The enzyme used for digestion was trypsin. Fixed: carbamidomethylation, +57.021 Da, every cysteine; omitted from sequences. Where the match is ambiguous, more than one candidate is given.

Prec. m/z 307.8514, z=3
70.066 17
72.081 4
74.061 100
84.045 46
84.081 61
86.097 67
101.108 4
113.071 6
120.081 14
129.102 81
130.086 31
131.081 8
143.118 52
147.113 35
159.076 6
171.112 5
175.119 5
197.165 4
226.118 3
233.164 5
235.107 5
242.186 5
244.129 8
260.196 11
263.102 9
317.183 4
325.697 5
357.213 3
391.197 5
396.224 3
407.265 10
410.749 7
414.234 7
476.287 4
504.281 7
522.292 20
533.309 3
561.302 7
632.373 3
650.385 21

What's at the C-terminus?
It is lysine (K).

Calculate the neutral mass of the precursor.
Evaluating 3 × (m/z − 1.00728) gives 920.532 Da.

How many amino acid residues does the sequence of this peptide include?
8 residues long.

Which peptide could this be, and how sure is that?
1. TGLKDFLK (secure)

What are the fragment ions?
74.061 y1++ | 129.102 y1-H2O | 86.097 L/I immonium | 84.081 K-NH3 immonium | 143.118 internal GL-CO | 147.113 y1 | 130.086 y1-NH3 | 650.385 y5 | 522.292 y4 | 120.081 F immonium | 260.196 y2 | 407.265 y3 | 263.102 internal DF | 131.081 a2 | 244.129 internal KD | 504.281 y4-H2O | 414.234 internal GLKD | 410.749 y7++ | 159.076 b2 | 242.186 y2-H2O | 235.107 internal DF-CO | 171.112 internal GL | 391.197 internal KDF | 325.697 y5++ | 317.183 y5-NH3++ | 101.108 K immonium | 632.373 y5-H2O | 357.213 internal LKD